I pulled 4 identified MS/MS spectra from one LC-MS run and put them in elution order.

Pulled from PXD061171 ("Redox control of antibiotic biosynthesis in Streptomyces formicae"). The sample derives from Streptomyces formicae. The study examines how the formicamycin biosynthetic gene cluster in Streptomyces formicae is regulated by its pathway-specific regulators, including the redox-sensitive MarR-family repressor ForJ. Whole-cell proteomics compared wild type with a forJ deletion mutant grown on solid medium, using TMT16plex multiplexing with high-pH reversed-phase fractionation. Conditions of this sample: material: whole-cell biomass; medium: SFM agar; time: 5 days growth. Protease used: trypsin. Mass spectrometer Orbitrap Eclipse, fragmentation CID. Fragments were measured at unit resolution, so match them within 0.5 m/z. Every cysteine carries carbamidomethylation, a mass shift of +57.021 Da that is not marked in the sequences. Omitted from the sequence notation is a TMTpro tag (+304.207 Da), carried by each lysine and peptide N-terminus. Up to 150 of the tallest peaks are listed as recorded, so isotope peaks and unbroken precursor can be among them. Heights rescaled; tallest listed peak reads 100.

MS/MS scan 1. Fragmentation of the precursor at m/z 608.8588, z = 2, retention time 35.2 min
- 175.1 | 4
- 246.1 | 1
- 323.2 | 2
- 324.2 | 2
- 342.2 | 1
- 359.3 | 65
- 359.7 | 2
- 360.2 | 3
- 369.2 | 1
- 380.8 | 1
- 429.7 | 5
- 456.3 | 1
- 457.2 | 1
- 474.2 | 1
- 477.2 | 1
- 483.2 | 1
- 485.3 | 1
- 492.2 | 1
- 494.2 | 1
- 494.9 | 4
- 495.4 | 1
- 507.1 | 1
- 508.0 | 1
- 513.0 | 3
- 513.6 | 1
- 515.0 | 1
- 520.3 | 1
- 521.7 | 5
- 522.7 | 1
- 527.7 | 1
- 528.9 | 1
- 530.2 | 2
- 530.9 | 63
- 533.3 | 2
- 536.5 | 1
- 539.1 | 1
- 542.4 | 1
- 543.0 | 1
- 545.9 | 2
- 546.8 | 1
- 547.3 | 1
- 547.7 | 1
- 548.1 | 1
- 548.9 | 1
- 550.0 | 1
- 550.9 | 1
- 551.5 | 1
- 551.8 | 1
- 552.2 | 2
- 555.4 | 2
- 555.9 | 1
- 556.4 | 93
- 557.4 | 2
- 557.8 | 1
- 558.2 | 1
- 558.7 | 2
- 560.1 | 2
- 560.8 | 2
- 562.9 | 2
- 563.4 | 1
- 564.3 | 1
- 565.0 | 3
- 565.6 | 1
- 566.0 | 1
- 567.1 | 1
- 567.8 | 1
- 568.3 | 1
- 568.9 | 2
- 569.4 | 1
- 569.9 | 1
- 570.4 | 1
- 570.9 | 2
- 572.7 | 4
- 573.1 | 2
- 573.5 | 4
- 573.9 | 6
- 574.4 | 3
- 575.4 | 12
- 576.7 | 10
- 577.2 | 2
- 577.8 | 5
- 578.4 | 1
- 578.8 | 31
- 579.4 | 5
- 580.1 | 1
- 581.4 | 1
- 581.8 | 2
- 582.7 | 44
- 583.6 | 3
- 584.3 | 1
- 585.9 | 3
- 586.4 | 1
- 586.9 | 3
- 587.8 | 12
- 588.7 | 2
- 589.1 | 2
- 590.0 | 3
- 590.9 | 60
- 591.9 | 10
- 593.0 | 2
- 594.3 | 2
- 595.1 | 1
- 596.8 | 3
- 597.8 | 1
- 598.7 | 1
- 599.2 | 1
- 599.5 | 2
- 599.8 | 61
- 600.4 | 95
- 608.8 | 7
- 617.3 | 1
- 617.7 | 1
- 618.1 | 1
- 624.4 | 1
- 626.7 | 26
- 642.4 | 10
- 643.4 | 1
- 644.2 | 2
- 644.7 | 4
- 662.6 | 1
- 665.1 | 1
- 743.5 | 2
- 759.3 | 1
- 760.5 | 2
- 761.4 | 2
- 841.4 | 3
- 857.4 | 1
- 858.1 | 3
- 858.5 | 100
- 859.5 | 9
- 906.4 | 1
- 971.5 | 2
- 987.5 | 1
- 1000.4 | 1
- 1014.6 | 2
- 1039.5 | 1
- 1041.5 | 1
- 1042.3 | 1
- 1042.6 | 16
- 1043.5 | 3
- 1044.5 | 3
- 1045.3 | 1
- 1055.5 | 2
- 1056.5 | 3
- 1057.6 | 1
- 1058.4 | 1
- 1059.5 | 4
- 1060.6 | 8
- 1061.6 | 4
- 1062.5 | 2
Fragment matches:
| m/z | ion |
|---|---|
| 175.1 | y1 |
| 359.3 | y3 |
| 575.4 | b3 |
| 599.8 | precursor-H2O++ |
| 642.4 | y6 |
| 643.4 | y6 M+1 |
| 841.4 | b6-NH3 |
| 858.5 | b6 |
| 859.5 | b6 M+1 |
| 971.5 | b7 |
| 1014.6 | a8 |
| 1042.6 | b8 |
| 1043.5 | b8 M+1 |
Top hit: GGRPADLAR
Assignment confidence: 90%
Neutral mass: 1215.703 Da

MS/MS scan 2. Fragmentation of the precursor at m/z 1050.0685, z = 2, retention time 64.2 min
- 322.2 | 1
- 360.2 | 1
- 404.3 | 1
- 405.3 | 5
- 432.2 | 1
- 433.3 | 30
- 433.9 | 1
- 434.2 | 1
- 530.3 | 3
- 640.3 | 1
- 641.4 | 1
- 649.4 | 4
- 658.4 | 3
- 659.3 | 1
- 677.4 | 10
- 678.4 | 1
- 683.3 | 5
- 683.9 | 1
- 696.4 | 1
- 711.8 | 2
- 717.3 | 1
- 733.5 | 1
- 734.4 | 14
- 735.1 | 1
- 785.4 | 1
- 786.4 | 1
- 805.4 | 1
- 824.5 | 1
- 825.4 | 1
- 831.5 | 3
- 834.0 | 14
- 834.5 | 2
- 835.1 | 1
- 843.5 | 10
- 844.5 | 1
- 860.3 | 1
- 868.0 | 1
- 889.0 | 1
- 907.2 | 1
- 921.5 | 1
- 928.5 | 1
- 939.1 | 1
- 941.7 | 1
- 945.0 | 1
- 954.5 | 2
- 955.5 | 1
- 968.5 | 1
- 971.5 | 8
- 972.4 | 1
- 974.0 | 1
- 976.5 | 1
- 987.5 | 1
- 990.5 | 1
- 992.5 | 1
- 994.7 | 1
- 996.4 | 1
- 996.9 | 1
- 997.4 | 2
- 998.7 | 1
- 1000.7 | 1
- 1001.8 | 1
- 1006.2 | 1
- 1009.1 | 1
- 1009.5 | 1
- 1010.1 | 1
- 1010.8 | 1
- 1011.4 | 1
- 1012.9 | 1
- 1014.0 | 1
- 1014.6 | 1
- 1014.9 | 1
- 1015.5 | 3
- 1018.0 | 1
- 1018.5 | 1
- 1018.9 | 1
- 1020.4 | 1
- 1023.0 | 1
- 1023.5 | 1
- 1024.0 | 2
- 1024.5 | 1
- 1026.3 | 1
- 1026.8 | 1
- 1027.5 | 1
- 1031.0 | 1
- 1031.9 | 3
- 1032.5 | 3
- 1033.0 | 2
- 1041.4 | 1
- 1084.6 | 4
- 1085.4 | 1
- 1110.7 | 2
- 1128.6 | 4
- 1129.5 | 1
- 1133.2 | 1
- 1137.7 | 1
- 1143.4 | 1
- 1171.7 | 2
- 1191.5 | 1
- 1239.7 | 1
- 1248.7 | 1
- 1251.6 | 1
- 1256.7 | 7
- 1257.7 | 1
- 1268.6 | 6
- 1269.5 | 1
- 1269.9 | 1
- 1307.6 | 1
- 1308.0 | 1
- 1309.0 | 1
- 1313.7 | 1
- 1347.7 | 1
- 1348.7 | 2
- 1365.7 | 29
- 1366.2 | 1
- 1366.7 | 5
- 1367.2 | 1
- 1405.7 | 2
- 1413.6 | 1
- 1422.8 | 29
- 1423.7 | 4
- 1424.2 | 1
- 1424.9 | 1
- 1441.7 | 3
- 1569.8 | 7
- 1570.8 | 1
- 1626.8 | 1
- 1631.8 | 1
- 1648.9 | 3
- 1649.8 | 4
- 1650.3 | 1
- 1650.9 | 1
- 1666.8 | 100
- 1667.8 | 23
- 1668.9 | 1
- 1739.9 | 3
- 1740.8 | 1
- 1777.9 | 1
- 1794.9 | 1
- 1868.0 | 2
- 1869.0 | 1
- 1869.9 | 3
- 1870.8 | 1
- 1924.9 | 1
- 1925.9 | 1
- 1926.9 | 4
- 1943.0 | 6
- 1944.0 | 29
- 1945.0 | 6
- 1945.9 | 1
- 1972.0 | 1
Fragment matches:
| m/z | ion |
|---|---|
| 405.3 | a1 |
| 433.3 | b1 |
| 649.4 | a3 |
| 658.4 | y6 |
| 659.3 | y6 M+1 |
| 677.4 | b3 |
| 678.4 | b3 M+1 |
| 683.3 | y13++ |
| 711.8 | y14++ |
| 734.4 | b4 |
| 831.5 | b5 |
| 834.0 | y16++ |
| 843.5 | y8 |
| 844.5 | y8 M+1 |
| 954.5 | y9-NH3 |
| 955.5 | y9-NH3 M+1 |
| 971.5 | y9 |
| 972.4 | y9 M+1 |
| 997.4 | b7-H2O |
| 1015.5 | b7 |
| 1084.6 | y10 |
| 1085.4 | y10 M+1 |
| 1110.7 | b8-H2O |
| 1128.6 | b8 |
| 1129.5 | b8 M+1 |
| 1171.7 | y11 |
| 1256.7 | b9 |
| 1257.7 | b9 M+1 |
| 1268.6 | y12 |
| 1269.5 | y12 M+1 |
| 1348.7 | y13-NH3 |
| 1365.7 | y13 |
| 1422.8 | y14 |
| 1441.7 | b11 |
| 1648.9 | y16-H2O |
| 1649.8 | y16-NH3 |
| 1666.8 | y16 |
| 1667.8 | y16 M+1 |
| 1739.9 | b14 |
| 1740.8 | b14 M+1 |
| 1868.0 | b15 |
| 1869.0 | b15 M+1 |
Top hit: QPFGPPSIQGQQGIQGR
Assignment confidence: 99%
Neutral mass: 2098.122 Da

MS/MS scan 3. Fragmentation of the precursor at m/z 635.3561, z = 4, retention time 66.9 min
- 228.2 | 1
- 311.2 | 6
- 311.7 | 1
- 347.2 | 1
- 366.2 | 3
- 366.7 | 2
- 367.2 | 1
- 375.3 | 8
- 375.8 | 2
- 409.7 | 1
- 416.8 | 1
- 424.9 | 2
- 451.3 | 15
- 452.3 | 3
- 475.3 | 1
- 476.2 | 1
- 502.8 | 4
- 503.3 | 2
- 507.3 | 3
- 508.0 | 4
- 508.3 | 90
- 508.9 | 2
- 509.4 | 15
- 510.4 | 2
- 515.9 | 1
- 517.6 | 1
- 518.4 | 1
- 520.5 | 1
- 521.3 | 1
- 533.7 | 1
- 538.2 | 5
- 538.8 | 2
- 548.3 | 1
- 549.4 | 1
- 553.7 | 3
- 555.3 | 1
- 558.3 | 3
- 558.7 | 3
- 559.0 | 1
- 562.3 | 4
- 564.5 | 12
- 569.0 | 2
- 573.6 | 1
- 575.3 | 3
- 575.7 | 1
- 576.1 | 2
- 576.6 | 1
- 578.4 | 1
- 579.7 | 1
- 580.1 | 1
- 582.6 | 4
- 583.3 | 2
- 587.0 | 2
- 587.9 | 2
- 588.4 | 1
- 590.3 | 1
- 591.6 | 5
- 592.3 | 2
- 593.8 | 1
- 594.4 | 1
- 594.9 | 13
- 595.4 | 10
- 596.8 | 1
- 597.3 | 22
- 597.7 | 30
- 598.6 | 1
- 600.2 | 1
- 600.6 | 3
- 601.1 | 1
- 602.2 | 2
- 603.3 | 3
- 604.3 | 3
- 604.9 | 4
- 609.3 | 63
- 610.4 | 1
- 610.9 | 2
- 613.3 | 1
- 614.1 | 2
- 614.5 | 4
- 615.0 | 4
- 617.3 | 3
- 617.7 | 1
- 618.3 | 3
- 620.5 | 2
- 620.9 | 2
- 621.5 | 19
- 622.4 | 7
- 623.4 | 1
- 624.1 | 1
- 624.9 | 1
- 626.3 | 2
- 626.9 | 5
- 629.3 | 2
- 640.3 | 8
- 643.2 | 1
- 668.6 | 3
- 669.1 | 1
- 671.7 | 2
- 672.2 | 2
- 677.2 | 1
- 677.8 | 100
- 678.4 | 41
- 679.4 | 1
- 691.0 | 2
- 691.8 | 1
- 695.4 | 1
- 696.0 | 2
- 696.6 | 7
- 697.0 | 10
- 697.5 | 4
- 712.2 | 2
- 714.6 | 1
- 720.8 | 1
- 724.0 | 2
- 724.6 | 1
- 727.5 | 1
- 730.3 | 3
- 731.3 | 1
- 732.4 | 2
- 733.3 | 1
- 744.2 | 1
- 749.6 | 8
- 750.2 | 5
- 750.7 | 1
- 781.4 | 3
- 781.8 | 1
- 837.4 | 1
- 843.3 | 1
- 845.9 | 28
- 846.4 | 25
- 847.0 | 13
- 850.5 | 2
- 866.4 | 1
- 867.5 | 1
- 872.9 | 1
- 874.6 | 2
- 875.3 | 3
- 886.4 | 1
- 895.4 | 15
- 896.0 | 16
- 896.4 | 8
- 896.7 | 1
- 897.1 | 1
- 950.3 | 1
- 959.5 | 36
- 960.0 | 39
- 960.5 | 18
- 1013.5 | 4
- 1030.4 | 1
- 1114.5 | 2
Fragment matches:
| m/z | ion |
|---|---|
| 375.3 | y4++ |
| 451.3 | y1 |
| 452.3 | y1 M+1 |
| 508.3 | y2 |
| 562.3 | a2 |
| 594.9 | b8++ |
| 621.5 | y3 |
| 622.4 | y3 M+1 |
| 749.6 | y4 |
| 781.4 | b12++ |
| 845.9 | b13++ |
| 896.0 | b14++ |
| 960.0 | b15++ |
Top hit: ERIDSVALSNGDEVQIGK
Assignment confidence: 99%
Neutral mass: 2537.395 Da

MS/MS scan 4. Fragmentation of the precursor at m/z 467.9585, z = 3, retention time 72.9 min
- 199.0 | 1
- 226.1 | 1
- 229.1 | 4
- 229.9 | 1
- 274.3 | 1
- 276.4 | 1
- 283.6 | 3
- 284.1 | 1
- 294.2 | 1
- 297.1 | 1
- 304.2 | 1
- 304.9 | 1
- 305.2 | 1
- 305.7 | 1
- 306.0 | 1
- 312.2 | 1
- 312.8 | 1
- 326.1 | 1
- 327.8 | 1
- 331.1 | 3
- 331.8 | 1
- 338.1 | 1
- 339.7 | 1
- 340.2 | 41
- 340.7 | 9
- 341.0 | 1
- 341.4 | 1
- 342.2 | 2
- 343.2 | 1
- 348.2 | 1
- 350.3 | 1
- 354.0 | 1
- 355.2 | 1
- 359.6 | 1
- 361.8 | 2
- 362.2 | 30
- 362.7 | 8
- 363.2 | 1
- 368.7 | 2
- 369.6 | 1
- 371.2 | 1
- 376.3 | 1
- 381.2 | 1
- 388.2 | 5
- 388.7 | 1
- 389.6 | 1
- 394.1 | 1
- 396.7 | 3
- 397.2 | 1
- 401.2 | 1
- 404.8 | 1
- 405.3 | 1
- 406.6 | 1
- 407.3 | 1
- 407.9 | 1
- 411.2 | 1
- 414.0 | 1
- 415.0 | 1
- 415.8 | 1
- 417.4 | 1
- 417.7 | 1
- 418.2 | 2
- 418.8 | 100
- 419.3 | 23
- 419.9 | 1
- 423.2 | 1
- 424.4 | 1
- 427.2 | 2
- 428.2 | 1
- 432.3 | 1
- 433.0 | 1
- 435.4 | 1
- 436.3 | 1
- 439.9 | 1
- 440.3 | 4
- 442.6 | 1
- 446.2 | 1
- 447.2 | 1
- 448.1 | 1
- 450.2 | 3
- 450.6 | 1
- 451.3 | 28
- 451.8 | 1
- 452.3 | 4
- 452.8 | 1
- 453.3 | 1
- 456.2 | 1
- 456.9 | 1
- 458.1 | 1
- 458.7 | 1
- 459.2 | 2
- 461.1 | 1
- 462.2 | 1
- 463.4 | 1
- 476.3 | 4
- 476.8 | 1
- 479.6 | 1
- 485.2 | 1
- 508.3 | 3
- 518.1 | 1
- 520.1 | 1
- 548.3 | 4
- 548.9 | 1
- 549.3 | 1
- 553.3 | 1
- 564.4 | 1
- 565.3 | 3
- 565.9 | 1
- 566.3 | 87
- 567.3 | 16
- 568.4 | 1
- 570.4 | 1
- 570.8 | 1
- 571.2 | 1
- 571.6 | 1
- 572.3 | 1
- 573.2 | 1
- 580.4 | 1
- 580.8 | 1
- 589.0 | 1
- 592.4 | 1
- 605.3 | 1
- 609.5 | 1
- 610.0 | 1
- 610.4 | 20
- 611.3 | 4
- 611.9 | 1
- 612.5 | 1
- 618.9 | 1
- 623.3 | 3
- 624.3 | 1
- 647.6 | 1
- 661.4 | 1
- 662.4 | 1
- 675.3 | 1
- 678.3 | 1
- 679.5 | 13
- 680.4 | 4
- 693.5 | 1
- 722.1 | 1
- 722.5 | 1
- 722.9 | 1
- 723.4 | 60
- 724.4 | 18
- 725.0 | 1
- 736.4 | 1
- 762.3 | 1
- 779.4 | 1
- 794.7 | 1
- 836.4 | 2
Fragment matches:
| m/z | ion |
|---|---|
| 283.6 | y2++ |
| 340.2 | y3++ |
| 362.2 | b1 or b4++ |
| 396.7 | y4++ |
| 418.8 | b5++ |
| 451.3 | y1 |
| 476.3 | b6++ |
| 548.3 | y2-H2O |
| 566.3 | y2 |
| 567.3 | y2 M+1 |
| 610.4 | b3 |
| 611.3 | b3 M+1 |
| 679.5 | y3 |
| 680.4 | y3 M+1 |
| 723.4 | b4 |
| 724.4 | b4 M+1 |
Top hit: GTFIIDK
Assignment confidence: 99%
Neutral mass: 1400.854 Da